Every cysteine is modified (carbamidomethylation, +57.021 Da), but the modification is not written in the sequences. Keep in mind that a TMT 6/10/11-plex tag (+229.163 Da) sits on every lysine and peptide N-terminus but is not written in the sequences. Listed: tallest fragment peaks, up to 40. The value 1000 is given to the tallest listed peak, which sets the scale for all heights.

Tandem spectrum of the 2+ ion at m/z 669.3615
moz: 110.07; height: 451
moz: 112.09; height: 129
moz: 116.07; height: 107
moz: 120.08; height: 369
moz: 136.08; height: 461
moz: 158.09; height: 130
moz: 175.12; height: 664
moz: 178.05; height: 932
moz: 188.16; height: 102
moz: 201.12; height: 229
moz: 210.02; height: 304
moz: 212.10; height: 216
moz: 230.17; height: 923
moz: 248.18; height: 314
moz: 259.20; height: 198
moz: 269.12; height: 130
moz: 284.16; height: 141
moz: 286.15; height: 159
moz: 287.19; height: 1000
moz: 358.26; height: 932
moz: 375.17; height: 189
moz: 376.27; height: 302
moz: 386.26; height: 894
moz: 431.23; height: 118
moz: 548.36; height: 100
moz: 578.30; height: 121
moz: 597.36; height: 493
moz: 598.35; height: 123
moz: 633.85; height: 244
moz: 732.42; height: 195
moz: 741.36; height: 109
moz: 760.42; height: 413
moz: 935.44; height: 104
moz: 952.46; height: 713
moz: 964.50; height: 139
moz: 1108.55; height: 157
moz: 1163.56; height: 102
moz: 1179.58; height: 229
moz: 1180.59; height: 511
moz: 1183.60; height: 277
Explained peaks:
* 175.12 = y(1) +R
* 431.23 = y(4) +GAQ
* 578.30 = y(5) +F
* 741.36 = y(6) +Y
* 952.46 = y(8) +PN
* 287.19 = b(1) +G
* 386.26 = b(2) +V
* 597.36 = b(4) +PN
* 760.42 = b(5) +Y
* 964.50 = b(7) +FG
* 158.09 = y(1)-NH3
* 286.15 = y(2)-NH3
* 935.44 = y(8)-NH3
* 259.20 = a(1)
* 358.26 = a(2)
* 732.42 = a(5)
* 212.10 = int(PN)
* 375.17 = int(PNY)
* 112.09 = immonium R-NH3
* 120.08 = immonium F
* 136.08 = immonium Y
* 230.17 = tag ion
Peptide matches:
  GVPNYFGAQR	confident
Modifications: only the fixed ones | Chemical formula: C58[13C]4H93N16[15N]O16 | Bond coverage: 7 of 9 | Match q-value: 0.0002

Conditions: Protease for the digest: trypsin.